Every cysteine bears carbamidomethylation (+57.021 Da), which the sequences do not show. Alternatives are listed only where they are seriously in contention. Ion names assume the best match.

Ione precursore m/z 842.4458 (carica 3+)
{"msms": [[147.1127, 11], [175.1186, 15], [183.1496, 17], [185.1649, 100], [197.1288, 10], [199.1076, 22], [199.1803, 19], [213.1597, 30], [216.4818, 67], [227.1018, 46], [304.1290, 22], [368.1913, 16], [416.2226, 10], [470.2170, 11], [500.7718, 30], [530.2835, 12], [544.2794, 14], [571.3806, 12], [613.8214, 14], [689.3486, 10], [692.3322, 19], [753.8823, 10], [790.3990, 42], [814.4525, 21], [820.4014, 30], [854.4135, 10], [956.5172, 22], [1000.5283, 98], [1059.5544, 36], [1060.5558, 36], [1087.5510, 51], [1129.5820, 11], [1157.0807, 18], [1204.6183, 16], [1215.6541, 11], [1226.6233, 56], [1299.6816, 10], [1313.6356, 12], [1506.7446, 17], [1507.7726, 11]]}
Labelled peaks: 147.11 (y1 +K), 689.35 (y6), 790.40 (y7 +T), 1000.53 (y9 +PI), 500.77 (y9^2), 1129.58 (y10 +E), 1226.62 (y11 +P), 613.82 (y11^2), 1157.08 (y21^2), 213.16 (b2 +VI), 1299.68 (b12), 1204.62 (y22-H2O^2), 1507.77 (b14-H2O), 1060.56 (b20-NH3^2), 185.16 (a2), 199.11 (internal PE-CO), 227.10 (internal PE), 692.33 (internal PSQEHL)
Putative peptide: VIPSQEHLQGPLPEPITNGEIEK
Assignment confidence: 90%
Close rivals: none found
Modified residues: none | Formula: C112H181N29O37 | Error: -0.7 ppm | Explained intensity: 57% | Bonds covered: 7 of 22 | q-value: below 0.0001 | From protein: Na(+)/H(+) exchange regulatory cofactor NHE-RF1 (NHERF1, Q3SZK8) | Position in protein: 252-274 | Taxon: Bos taurus | Neutral mass: 2524.316 Da

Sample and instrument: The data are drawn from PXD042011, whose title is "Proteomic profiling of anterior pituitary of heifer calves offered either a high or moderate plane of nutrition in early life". organism=Bos taurus. Sample details: material: anterior pituitary; treatment: high plane of nutrition; time: 21 weeks of age. The protease used was trypsin. Measured on Q Exactive HF (HCD).